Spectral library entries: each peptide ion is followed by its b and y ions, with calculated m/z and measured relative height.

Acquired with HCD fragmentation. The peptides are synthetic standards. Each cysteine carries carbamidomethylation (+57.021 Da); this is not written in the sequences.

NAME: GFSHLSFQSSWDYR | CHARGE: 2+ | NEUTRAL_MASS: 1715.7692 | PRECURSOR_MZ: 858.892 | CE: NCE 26
Peak	mass/charge	RA	Annotation
1	175.119	8	y1
2	338.182	72	y2
3	429.188	31	b4
4	453.209	4	y3
5	542.272	60	b5
6	629.304	24	b6
7	639.289	7	y4
8	713.331	39	y11^2
9	726.321	8	y5
10	756.847	33	y12^2
11	776.373	10	b7
12	813.353	30	y6
13	830.381	9	y13^2
14	904.431	12	b8
15	941.411	24	y7
16	1088.480	32	y8
17	1175.512	100	y9
18	1264.575	2	b11
19	1288.596	39	y10
20	1379.601	20	b12
$$$$

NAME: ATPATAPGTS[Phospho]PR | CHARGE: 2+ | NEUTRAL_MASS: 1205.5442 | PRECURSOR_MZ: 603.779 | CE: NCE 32
Peak	mass/charge	RA	Annotation
1	173.092	14	b2
2	175.119	13	y1
3	270.145	32	b3
4	272.172	46	y2
5	341.182	30	b4
6	347.650	12	y6^2
7	442.230	3	b5
8	517.737	39	y10^2
9	597.239	7	y5
10	667.341	12	b8
11	694.292	100	y6
12	765.329	17	y7
13	866.377	38	y8
14	937.414	17	y9
15	1034.467	10	y10
$$$$

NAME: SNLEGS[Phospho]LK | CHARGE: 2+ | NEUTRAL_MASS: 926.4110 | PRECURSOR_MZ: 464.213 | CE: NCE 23
Peak	mass/charge	RA	Annotation
1	147.113	10	y1
2	202.082	100	b2
3	260.197	3	y2
4	315.166	19	b3
5	363.675	16	y6^2
6	420.697	7	y7^2
7	444.209	7	b4
8	484.217	56	y4
9	613.259	48	y5
10	726.343	86	y6
11	840.386	4	y7
$$$$

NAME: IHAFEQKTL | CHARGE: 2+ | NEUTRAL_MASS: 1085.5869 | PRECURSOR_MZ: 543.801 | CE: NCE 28
Peak	mass/charge	RA	Annotation
1	132.102	5	y1
2	233.150	36	y2
3	235.132	3	b4^2
4	251.150	99	b2
5	322.187	37	b3
6	361.245	13	y3
7	427.730	8	b7^2
8	469.256	29	b4
9	478.253	48	b8^2
10	487.259	100	y8^2
11	489.303	9	y4
12	598.298	19	b5
13	618.346	6	y5
14	726.357	32	b6
15	765.414	22	y6
16	836.451	91	y7
17	854.452	33	b7
18	973.510	8	y8
$$$$

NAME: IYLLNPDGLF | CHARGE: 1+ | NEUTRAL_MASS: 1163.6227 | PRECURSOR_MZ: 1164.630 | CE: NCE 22
Peak	mass/charge	RA	Annotation
1	277.155	5	b2
2	390.239	11	b3
3	503.323	5	b4
4	548.271	100	y5
5	617.366	25	b5
6	662.314	40	y6
7	714.419	2	b6
8	775.398	9	y7
9	829.445	7	b7
10	886.467	22	b8
11	888.483	10	y8
12	999.551	57	b9
13	1051.546	2	y9
$$$$

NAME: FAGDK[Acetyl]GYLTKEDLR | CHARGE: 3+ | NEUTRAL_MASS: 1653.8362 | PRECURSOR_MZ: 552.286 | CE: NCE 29
Peak	mass/charge	RA	Annotation
1	175.119	5	y1
2	219.113	26	b2
3	276.134	2	b3
4	288.203	64	y2
5	381.211	3	y6^2
6	403.230	4	y3
7	437.753	3	y7^2
8	519.285	2	y8^2
9	532.273	7	y4
10	547.796	10	y9^2
11	632.848	28	y10^2
12	660.367	8	y5
13	690.362	9	y11^2
14	718.873	100	y12^2
15	754.391	53	y13^2
16	761.415	16	y6
17	874.499	12	y7
18	1037.563	4	y8
19	1094.584	12	y9
$$$$